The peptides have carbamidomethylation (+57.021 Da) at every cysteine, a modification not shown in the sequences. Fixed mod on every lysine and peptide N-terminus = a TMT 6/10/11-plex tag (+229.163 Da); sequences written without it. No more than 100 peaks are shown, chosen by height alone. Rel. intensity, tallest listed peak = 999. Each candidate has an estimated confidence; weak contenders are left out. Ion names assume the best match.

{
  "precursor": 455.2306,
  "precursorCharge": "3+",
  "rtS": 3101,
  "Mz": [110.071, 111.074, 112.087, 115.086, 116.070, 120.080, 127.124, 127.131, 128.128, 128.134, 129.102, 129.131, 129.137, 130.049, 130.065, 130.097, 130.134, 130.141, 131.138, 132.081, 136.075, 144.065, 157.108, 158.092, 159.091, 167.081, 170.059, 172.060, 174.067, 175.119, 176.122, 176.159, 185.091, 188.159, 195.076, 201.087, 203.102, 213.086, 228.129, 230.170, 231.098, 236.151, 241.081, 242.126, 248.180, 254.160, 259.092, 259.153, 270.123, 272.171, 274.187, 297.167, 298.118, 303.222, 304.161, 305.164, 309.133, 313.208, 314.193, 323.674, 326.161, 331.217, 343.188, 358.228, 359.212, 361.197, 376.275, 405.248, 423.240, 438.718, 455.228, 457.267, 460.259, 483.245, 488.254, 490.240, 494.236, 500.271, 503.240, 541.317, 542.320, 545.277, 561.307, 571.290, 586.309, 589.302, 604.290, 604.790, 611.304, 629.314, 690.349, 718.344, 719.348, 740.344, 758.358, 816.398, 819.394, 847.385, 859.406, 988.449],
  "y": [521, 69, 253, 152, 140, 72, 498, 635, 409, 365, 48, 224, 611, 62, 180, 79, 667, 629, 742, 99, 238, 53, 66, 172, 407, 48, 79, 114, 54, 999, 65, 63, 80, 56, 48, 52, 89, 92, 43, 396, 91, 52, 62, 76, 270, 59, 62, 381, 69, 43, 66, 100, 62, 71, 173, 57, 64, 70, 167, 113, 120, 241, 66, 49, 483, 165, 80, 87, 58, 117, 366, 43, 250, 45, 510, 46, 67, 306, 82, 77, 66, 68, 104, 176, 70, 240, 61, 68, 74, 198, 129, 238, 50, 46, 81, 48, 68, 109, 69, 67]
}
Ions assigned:
175.119 → y1 +R
331.217 → y2 +R
259.153 → y3^2+ +W
323.674 → y4^2+ +E
438.718 → y6^2+ +TE
503.240 → y7^2+ +E
359.212 → b1 +E
488.254 → b2 +E
589.302 → b3 +T
718.344 → b4 +E
847.385 → b5 +E
157.108 → y1-H2O
158.092 → y1-NH3
313.208 → y2-H2O
314.193 → y2-NH3
500.271 → y3-NH3
629.314 → y4-NH3
758.358 → y5-NH3
859.406 → y6-NH3
988.449 → y7-NH3
494.236 → y7-H2O^2+
571.290 → b3-H2O
460.259 → a2
561.307 → a3
690.349 → a4
819.394 → a5
455.228 → prec^3+
203.102 → int(ET-CO)
213.086 → int(ET-H2O)
231.098 → int(ET)
241.081 → int(EE-H2O)
259.092 → int(EE)
343.188 → int(WR)
112.087 → immonium R-NH3
159.091 → immonium W
230.170 → whole tag
127.124 → reporter ion
127.131 → reporter ion
128.128 → reporter ion
128.134 → reporter ion
129.131 → reporter ion
129.137 → reporter ion
130.134 → reporter ion
130.141 → reporter ion
131.138 → reporter ion
176.122 → y1 13C
719.348 → b4 13C
Peptide candidates:
- EETEEWRR [99%]
PTMs: only the fixed ones
Elemental formula: C55[13C]4H91N16[15N]O20
Calculated monoisotopic mass: 1362.6731 Da
Error: -2.3 ppm
Matched intensity: 72%
From protein: Cytospin-B (SPECC1, Q5M775)
Position in protein: 716-723
Measured neutral mass: 1362.670 Da
Order taken from the database: none

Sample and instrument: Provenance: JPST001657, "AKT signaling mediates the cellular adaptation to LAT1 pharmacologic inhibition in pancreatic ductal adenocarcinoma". The biological material was derived from Homo sapiens. Recorded for this sample: strain: MIA PaCa-2; material: cells. Proteins were cut into peptides with trypsin. Mass spectrometer used: Q Exactive.